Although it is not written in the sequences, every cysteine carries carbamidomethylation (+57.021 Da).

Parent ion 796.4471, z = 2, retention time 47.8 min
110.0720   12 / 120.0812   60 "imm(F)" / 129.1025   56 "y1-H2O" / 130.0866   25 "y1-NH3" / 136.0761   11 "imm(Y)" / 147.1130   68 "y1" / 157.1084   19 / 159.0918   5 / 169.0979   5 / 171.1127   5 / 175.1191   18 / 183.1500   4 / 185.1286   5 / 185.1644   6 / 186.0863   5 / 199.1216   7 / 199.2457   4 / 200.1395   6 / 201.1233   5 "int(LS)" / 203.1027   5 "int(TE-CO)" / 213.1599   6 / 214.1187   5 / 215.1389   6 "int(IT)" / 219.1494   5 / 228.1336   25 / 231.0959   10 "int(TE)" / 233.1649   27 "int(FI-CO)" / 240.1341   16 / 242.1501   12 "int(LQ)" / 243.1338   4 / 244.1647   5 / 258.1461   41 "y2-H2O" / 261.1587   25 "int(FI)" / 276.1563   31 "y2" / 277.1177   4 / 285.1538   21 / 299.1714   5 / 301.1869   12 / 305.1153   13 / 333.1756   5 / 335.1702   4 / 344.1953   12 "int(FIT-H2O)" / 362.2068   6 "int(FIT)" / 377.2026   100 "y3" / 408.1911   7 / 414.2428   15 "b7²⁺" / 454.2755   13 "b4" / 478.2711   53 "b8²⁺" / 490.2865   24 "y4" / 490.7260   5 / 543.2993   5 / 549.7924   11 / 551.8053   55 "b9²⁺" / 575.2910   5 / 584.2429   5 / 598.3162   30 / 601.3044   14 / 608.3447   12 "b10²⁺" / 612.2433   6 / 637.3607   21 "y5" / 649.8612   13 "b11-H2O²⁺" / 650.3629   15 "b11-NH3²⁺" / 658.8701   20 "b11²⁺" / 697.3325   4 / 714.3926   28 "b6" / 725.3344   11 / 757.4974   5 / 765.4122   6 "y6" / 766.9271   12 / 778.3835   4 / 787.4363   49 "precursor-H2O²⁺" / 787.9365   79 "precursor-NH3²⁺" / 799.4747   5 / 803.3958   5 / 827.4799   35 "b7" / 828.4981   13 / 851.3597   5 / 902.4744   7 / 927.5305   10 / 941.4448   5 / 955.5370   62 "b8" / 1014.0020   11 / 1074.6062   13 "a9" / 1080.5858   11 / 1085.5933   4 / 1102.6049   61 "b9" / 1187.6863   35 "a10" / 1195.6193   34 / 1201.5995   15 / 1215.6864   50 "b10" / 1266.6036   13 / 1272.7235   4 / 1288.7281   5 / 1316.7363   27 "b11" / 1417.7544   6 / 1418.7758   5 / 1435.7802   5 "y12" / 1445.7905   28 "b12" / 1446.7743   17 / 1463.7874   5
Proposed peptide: RPLSPYLQFITEK, 0.99
Modified residues: none; Elemental formula: C75H118N18O20; Calculated mass: 1590.8770 Da; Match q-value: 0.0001; Taxon: Psylliodes chrysocephalus; Order not shown by the fragments: P2-S4, P5-Y6

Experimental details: The sample analysed here came from Psylliodes chrysocephalus. Sample conditions: material: whole body, adult females (pool of 4). Peptides were generated by digestion with trypsin. Fragmentation: HCD; instrument: Q Exactive.